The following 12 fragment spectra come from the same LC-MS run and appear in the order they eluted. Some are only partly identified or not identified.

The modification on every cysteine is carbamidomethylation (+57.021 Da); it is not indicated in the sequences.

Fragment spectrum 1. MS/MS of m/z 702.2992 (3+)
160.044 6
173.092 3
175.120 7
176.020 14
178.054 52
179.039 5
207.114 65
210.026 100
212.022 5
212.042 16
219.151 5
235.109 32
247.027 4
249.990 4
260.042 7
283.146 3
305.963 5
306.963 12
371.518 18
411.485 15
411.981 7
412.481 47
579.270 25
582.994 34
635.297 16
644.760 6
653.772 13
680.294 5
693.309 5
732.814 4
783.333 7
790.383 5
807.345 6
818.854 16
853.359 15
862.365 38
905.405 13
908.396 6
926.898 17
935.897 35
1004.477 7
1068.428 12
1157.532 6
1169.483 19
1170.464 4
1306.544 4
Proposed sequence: AYFSATSAHTCTGDGGGM(ox)AAR - very likely; alternatively AYFSATSAHTCTGDGGGMASR - long shot
Theoretical neutral mass: 2103.8738 Da; Precursor mass error: +0.9 ppm; Observed mass: 2103.876 Da
Explained peaks (top candidate): a2 (207.114); y18²⁺ (862.365); y19²⁺ (935.897); b2 (235.109); y12 (1169.483); y19-H2O²⁺ (926.898); y17²⁺ (818.854); y7 (635.297); y18-H2O²⁺ (853.359); y13²⁺ (653.772); y11 (1068.428); y1 (175.120); y16²⁺ (783.333); y13-H2O²⁺ (644.760); y9 (807.345); y10 (908.396); y14-H2O²⁺ (680.294); y13 (1306.544); y15²⁺ (732.814); int. AT (173.092)

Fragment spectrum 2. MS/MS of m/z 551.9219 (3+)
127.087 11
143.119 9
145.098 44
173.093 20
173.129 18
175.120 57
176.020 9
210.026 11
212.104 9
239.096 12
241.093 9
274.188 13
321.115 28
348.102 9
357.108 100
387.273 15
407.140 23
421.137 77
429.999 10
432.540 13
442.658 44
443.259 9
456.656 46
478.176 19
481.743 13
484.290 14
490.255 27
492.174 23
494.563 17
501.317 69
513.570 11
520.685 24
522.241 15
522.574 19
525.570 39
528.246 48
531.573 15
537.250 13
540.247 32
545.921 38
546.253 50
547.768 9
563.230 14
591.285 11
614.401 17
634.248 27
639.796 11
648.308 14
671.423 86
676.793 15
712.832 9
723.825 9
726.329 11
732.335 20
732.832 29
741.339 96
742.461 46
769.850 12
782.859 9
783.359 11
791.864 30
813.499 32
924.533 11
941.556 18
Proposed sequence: ATGENSDQAAGINIVR with a calcium ion in place of two protons (+37.947 Da) (unlocalised) - very likely
Observed mass: 1652.744 Da
Explained peaks: y14²⁺ (741.339); y6 (671.423); y4 (501.317); y1 (175.120); p-NH3³⁺ (546.253); y15³⁺ (528.246); y7 (742.461); a2 (145.098); p-H2O³⁺ (545.921); y8 (813.499); y15²⁺ (791.864); y14-NH3²⁺ (732.832); y14-H2O²⁺ (732.335); b2 (173.093); y9 (941.556); y14³⁺ (494.563); y5 (614.401); y3 (387.273); y12²⁺ (648.308); y4-NH3 (484.290); y2 (274.188); y12-NH3²⁺ (639.796); y15-H2O²⁺ 13C (783.359); y11²⁺ (591.285); y9-NH3 (924.533); y10²⁺ (547.768); y15-H2O²⁺ (782.859); b3-H2O (212.104); y13²⁺ (712.832)

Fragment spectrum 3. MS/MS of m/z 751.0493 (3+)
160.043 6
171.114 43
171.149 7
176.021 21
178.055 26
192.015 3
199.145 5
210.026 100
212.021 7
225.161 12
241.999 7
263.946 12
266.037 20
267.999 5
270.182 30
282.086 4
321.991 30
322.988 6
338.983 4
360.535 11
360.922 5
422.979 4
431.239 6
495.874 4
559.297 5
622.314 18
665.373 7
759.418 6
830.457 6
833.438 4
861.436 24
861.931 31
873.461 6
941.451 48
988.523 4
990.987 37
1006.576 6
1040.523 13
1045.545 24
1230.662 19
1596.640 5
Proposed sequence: VAVVCGYGDVGKGSAASLQGAGAR selected as M+1 - near certain
Theoretical neutral mass: 2249.1223 Da; Observed mass: 2250.126 Da (M+1 peak)
Explained peaks: y20²⁺ (941.451); b2 (171.114); y21²⁺ (990.987); y19²⁺ 13C (861.931); b3 (270.182); y12 (1045.545); y19²⁺ (861.436); y14 (1230.662); y22²⁺ (1040.523); y15²⁺ (665.373); int. VV-CO (171.149); y5 (431.239); y9 (830.457); y8 (759.418); int. VV (199.145); y6 (559.297); y11 (988.523)

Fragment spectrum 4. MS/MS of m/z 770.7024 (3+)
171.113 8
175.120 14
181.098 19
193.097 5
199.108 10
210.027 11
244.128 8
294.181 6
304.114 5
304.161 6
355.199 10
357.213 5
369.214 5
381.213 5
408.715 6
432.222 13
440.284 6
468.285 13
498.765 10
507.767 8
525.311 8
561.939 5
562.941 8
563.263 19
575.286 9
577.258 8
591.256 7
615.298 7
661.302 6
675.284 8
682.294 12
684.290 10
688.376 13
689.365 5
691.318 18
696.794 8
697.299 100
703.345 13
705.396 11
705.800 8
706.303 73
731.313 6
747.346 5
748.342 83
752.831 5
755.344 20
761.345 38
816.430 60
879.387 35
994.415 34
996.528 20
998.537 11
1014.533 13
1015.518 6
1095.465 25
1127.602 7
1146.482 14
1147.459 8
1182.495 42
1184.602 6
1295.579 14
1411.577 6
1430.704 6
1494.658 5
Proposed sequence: IPSAVGYQPTLSTDMGQMQER selected as M+1 - near certain
Theoretical neutral mass: 2308.0828 Da; Observed mass: 2309.085 Da (M+1 peak)
Explained peaks: y6 (748.342); b8 (816.430); y10 (1182.495); y7 (879.387); y8 (994.415); y9 (1095.465); b10-H2O (996.528); y4 (563.263); int. PT-H2O (181.098); y5 (691.318); y1 (175.120); y11 (1295.579); b7 (688.376); b5 (468.285); y3 (432.222); b10 (1014.533); int. PSAV (355.199); int. PT (199.108); int. PSAVGY (575.286); b6 (525.311); int. AV (171.113); int. PTLSTD (615.298); b11 (1127.602); y2 (304.161); b14 (1430.704); y6-NH3 (731.313); b4 (369.214); int. STD (304.114); y13²⁺ (747.346)

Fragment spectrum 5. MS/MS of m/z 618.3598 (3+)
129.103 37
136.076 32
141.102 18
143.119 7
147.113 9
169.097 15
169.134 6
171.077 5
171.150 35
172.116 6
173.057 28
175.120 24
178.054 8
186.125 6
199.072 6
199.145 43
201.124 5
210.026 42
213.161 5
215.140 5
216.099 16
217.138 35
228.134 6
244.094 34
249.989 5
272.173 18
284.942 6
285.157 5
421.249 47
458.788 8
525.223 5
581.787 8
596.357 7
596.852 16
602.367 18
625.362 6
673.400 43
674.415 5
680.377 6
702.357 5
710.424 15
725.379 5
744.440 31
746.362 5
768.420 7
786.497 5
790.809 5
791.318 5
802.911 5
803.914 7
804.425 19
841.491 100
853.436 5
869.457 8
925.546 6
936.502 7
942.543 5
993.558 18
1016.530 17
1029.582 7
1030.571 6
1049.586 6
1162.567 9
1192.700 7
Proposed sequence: VVVGQGGILSTPAASNLIR selected as M+1 - near certain
Theoretical neutral mass: 1851.0578 Da; Observed mass: 1852.058 Da (M+1 peak)
Explained peaks: y8 (841.491); y8²⁺ (421.249); b2 (199.145); y6 (673.400); a2 (171.150); y7 (744.440); y1 (175.120); y5 (602.367); int. PA-CO (141.102); int. PA (169.097); b8 (710.424); y10 (1029.582); int. NL (228.134); y9 (942.543); int. VGQ (285.157); int. LS (201.124)

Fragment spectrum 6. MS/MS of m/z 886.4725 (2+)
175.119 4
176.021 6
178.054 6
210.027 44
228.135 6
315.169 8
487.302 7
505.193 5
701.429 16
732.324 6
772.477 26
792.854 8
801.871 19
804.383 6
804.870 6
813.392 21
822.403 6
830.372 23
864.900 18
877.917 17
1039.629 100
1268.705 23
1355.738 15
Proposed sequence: AGVSTSNDPGLATLLQAR selected as M+1 - near certain
Theoretical neutral mass: 1769.9272 Da; Observed mass: 1770.930 Da (M+1 peak)
Explained peaks: y10 (1039.629); y7 (772.477); y12 (1268.705); y6 (701.429); y13 (1355.738); b4 (315.169); y4 (487.302); b3 (228.135); b8 (732.324); y1 (175.119)

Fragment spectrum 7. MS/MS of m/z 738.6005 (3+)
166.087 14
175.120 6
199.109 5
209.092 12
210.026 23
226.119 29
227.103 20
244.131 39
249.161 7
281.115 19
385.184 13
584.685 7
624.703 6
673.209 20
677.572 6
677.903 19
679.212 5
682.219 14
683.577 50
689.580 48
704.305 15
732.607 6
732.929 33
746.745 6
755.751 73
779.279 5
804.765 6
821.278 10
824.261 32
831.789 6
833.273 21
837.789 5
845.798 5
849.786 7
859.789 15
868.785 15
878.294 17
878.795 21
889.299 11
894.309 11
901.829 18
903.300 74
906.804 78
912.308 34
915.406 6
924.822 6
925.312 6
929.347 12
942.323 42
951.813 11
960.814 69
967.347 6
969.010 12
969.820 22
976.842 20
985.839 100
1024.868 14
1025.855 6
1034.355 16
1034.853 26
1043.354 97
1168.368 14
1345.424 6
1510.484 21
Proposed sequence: no reliable match
Observed mass: 2212.780 Da

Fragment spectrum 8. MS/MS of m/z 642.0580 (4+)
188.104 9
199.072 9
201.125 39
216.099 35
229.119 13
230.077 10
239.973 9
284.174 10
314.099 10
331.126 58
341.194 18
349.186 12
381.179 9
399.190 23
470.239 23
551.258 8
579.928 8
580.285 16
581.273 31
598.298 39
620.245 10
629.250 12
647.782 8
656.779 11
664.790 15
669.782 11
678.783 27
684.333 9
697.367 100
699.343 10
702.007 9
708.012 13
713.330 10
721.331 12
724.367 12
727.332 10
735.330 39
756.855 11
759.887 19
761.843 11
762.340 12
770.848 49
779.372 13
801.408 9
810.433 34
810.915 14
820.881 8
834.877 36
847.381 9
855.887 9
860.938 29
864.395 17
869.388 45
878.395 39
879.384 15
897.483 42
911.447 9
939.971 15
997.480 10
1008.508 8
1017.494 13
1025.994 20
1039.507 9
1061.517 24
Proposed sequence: no confident match
Observed mass: 2564.203 Da

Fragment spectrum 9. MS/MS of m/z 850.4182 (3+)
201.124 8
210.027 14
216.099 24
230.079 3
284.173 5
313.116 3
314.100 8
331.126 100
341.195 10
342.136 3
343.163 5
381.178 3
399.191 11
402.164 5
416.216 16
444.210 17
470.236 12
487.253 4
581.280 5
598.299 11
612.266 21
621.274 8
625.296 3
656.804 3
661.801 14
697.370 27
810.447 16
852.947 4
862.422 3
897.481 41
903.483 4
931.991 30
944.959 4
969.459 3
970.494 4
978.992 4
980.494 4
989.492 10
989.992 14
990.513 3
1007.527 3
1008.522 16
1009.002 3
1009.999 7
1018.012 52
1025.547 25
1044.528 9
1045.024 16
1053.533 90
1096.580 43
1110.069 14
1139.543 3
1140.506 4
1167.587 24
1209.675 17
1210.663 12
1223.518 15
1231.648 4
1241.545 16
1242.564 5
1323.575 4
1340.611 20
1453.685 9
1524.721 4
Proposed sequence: no reliable match
Observed mass: 2548.233 Da

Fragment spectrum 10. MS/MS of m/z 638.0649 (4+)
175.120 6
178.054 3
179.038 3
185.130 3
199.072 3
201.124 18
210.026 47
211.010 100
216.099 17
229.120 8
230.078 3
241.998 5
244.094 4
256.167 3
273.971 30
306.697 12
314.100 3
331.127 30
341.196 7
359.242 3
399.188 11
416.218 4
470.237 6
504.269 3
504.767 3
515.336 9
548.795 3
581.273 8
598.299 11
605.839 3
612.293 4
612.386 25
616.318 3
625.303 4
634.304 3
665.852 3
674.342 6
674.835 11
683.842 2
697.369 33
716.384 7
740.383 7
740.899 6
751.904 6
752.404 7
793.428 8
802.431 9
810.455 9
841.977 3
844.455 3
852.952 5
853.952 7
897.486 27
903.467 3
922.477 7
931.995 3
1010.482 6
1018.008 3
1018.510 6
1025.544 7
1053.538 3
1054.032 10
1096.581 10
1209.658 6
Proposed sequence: no peptide assigned
Observed mass: 2548.230 Da

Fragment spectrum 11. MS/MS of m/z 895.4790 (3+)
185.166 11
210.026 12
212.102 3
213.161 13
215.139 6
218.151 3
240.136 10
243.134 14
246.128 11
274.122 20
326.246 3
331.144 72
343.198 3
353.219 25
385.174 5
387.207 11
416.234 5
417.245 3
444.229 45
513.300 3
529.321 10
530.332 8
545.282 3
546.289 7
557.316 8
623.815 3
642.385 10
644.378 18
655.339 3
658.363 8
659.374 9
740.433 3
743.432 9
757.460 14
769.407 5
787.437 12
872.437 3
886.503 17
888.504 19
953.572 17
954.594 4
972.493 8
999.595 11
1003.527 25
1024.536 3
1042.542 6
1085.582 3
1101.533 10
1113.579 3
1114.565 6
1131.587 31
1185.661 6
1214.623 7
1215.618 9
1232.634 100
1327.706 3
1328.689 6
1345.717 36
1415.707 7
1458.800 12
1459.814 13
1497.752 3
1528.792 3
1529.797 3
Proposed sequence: ATGIAVESIAEPTGEAWLVQLEQAAK selected as M+2 - very likely
Theoretical neutral mass: 2681.3912 Da; Observed mass: 2683.415 Da (M+2 peak)
Explained peaks: y8 (886.503); y7 (787.437); y9 (999.595); y6 (659.374); y5 (546.289); y10 (1185.661); b11 (1042.542); y2 (218.151); b11-H2O (1024.536); y4 (417.245); b3-H2O (212.102); b6 (513.300); b4 (343.198); b16 (1497.752)

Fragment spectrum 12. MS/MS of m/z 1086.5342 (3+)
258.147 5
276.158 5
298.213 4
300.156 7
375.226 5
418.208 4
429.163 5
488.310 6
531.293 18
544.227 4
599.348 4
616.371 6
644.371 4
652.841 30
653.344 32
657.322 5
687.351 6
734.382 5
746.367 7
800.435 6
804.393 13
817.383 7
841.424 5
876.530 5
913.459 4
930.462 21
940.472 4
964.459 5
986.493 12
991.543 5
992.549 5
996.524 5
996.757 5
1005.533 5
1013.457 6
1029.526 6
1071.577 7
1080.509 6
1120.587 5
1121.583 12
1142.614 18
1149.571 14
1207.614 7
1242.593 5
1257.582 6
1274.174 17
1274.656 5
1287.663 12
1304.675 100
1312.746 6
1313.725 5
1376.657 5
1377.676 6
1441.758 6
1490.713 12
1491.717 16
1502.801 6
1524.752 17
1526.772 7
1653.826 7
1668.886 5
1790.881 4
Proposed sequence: TPDEQNATGVM(ox)IGSGIGGIEGIAENALILNER selected as M+2 - toss-up; alternatively TPDEQN(deam)ATGVM(ox)IGSGIGGIEGIAENALILNER selected as M+1 - toss-up; alternatively TPDEQ(deam)NATGVM(ox)IGSGIGGIEGIAENALILNER selected as M+1 - long shot
Observed mass: 3256.581 Da (M+2 peak)
Explained peaks (top candidate): y10 (1142.614); y4 (531.293); y9 (1071.577); b10 (1013.457); y13 (1441.758); y16 (1668.886); y3 (418.208); y5 (644.371)
Likely co-fragmented peptide: ALIDDEFPKAEFNIEGYPSEDFLQLVEK [z=3] - b3 (298.213); y3 (375.226); y4 (488.310); y8 (991.543); b9 (1029.526); y9 (1120.587); y10 (1207.614); y11 (1304.675); b13 (1490.713); y13 (1524.752)

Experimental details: The digestion used trypsin. The instrument in this experiment was Q Exactive.